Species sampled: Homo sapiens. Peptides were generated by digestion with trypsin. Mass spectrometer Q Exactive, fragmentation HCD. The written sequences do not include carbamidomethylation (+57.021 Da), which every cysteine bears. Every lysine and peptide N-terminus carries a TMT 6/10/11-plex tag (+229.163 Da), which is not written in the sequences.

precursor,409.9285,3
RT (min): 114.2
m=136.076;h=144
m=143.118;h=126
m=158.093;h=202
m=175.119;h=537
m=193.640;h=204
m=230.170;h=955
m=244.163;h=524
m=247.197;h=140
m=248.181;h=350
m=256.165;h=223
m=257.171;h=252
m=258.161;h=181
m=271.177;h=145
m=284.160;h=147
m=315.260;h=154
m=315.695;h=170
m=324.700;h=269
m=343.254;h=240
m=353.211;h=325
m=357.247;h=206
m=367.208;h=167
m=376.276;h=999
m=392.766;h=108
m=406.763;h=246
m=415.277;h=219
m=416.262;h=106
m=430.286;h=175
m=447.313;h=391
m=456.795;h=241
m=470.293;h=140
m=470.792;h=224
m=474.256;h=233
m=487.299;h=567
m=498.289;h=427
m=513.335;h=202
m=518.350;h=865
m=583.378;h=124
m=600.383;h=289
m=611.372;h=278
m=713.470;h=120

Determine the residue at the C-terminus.
Arginine (R).

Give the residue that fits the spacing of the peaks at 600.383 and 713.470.
Spacing 113.087 -> leucine or isoleucine (L/I), residue mass 113.084.

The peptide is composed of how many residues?
The peptide is 8 residues long.

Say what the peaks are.
y1-NH3+ 158.093 | y1+ 175.119 | b1++ 193.640 | intact tag 230.170 | b2++ 258.161 | y2-NH3+ 271.177 | b5++ 406.763 | y3+ 416.262 | b6++ 470.792 | y4+ 487.299 | b2-NH3+ 498.289 | y5+ 600.383 | b3-NH3+ 611.372 | y6+ 713.470

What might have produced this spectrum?
REILAQLR
How sure: highly likely
Other possibilities: none

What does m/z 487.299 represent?
The annotation at m/z 487.299 is y4+, which stands for the last 4 residues (AQLR), charge 1+.

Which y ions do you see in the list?
y1, y3, y4, y5 and y6.

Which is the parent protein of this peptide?
Rho GTPase-activating protein 29 (ARHGAP29, Q52LW3), residues 408 to 415.